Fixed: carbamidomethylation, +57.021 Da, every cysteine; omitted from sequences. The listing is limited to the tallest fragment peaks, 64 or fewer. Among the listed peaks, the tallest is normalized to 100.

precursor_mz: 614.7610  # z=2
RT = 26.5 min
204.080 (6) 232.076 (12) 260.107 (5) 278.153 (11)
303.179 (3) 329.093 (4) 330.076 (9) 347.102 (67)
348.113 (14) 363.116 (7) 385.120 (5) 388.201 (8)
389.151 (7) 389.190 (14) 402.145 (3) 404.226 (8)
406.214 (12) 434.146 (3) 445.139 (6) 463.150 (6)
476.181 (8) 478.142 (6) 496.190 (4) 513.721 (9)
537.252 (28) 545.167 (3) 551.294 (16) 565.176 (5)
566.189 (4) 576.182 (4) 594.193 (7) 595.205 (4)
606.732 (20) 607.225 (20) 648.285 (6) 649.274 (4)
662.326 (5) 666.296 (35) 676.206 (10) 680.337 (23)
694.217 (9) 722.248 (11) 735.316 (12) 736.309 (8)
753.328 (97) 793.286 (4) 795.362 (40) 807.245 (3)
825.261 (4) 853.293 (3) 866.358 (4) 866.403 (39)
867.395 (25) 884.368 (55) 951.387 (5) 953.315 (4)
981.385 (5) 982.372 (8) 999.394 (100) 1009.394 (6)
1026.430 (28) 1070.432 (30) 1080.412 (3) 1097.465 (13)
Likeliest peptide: MACADEFTQR
Probability: 99%
Not ruled out: n/a
Mods: only the fixed ones | Calculated mass: 1227.5012 Da | Cleavages seen: 8 of 9 | Measured neutral mass: 1227.507 Da
Annotated peaks:
204.080 (6)[unknown] 232.076 (12)[unknown] 260.107 (5)[unknown] 278.153 (11)[unknown]
303.179 (3)[y2] 329.093 (4)[unknown] 330.076 (9)[unknown] 347.102 (67)[int CAD]
348.113 (14)[unknown] 363.116 (7)[b3] 385.120 (5)[unknown] 388.201 (8)[unknown]
389.151 (7)[unknown] 389.190 (14)[unknown] 402.145 (3)[unknown] 404.226 (8)[y3]
406.214 (12)[unknown] 434.146 (3)[unknown] 445.139 (6)[unknown] 463.150 (6)[unknown]
476.181 (8)[unknown] 478.142 (6)[unknown] 496.190 (4)[unknown] 513.721 (9)[y8^2]
537.252 (28)[unknown] 545.167 (3)[unknown] 551.294 (16)[y4] 565.176 (5)[unknown]
566.189 (4)[unknown] 576.182 (4)[unknown] 594.193 (7)[unknown] 595.205 (4)[unknown]
606.732 (20)[unknown] 607.225 (20)[unknown] 648.285 (6)[unknown] 649.274 (4)[unknown]
662.326 (5)[y5-18] 666.296 (35)[unknown] 676.206 (10)[unknown] 680.337 (23)[y5]
694.217 (9)[unknown] 722.248 (11)[unknown] 735.316 (12)[unknown] 736.309 (8)[unknown]
753.328 (97)[unknown] 793.286 (4)[unknown] 795.362 (40)[y6] 807.245 (3)[unknown]
825.261 (4)[unknown] 853.293 (3)[unknown] 866.358 (4)[unknown] 866.403 (39)[y7]
867.395 (25)[unknown] 884.368 (55)[unknown] 951.387 (5)[unknown] 953.315 (4)[unknown]
981.385 (5)[unknown] 982.372 (8)[unknown] 999.394 (100)[unknown] 1009.394 (6)[y8-17]
1026.430 (28)[y8] 1070.432 (30)[unknown] 1080.412 (3)[unknown] 1097.465 (13)[y9]

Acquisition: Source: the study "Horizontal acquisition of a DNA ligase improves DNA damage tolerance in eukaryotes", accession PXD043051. This one is from Adineta vaga. Experimental condition: material: whole animal soluble protein extract. Proteolysis: trypsin. Run on timsTOF Pro.